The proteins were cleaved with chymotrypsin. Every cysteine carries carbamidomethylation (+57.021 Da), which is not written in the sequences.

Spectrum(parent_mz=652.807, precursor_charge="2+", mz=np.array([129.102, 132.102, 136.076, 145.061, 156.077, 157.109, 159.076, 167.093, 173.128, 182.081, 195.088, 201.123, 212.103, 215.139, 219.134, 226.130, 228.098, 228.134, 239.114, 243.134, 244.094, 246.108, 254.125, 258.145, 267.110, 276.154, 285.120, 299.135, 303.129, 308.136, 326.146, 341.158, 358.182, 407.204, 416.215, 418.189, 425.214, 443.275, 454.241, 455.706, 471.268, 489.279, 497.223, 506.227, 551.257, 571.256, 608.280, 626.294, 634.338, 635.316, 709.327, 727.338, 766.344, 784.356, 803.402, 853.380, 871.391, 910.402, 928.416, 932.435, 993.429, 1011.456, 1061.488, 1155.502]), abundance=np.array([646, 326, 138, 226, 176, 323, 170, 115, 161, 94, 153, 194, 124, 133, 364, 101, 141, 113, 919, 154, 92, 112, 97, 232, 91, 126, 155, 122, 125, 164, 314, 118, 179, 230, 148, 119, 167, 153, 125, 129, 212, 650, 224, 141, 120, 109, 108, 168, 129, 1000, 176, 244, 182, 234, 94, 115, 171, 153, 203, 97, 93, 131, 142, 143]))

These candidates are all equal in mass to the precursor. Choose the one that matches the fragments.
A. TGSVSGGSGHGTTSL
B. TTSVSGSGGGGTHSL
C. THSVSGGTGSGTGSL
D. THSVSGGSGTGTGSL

C fits best.

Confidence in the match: very strong
Identified fragments: 132.102 (y(1)) | 145.061 (int. SG) | 159.076 (int. GT) | 201.123 (y(2)-H2O) | 219.134 (y(2)) | 228.098 (int. TGS-H2O) | 239.114 (b(2)) | 246.108 (int. TGS) | 258.145 (y(3)-H2O) | 276.154 (y(3)) | 303.129 (int. SGGT) | 308.136 (b(3)-H2O) | 326.146 (b(3)) | 407.204 (b(4)-H2O) | 416.215 (y(5)-H2O) | 425.214 (b(4)) | 455.706 (b(11)-H2O^2+) | 506.227 (b(12)-H2O^2+) | 551.257 (b(6)-H2O) | 608.280 (b(7)-H2O) | 626.294 (b(7)) | 709.327 (b(8)-H2O) | 727.338 (b(8)) | 766.344 (b(9)-H2O) | 784.356 (b(9)) | 853.380 (b(10)-H2O) | 871.391 (b(10)) | 910.402 (b(11)-H2O) | 928.416 (b(11)) | 1011.456 (b(12)-H2O) | 1155.502 (b(14)-H2O)